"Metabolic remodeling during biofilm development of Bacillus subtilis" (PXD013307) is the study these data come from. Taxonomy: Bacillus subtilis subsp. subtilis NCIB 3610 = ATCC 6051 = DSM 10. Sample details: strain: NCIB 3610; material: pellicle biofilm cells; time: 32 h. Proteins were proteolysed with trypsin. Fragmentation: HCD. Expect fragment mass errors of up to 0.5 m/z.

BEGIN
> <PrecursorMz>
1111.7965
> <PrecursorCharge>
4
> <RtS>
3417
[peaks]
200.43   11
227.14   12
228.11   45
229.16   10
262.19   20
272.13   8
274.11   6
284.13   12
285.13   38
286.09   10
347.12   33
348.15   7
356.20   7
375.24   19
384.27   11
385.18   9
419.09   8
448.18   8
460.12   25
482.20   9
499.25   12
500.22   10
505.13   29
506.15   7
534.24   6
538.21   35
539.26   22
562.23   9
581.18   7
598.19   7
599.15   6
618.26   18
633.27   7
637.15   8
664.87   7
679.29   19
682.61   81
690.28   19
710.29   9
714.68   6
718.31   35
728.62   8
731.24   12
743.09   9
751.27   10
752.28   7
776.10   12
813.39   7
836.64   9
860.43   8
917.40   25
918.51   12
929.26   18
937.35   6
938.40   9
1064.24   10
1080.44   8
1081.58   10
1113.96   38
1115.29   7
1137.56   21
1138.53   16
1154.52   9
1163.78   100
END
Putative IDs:
  YPTSLKPFYMQPASDREDVVLC[Carbamidomethyl]ADLIAPEGYGEIIGGSER - 0.90
Formula: C197H303N49O64S2 | Monoisotopic mass: 4443.1403 Da | Share of listed intensity explained: 36% | Cleavages seen: 12 of 39 | Protein match: Asparagine--tRNA ligase (asnS, P39772) | Residues: 321-360 | Taxon: Bacillus subtilis | Order not fixed by the main ion series: Y1-L5, P7-Q11, P12-V19, V20-A27, P28-E29, G30-Y31, G37-R40
Peak annotations:
682.61,y13(2+)
1113.96,b19(2+)
718.31,y14(2+) or b12-H2O(2+)
505.13,y5
917.40,y9
1137.56,y11
679.29,b11(2+)
690.28,b6
618.26,y6
1138.53,y11+i
731.24,y7
918.51,y9+i
562.23,b5
1154.52,b20-NH3(2+) or b20-H2O(2+)
448.18,y4
860.43,y8
506.15,y5+i
534.24,a5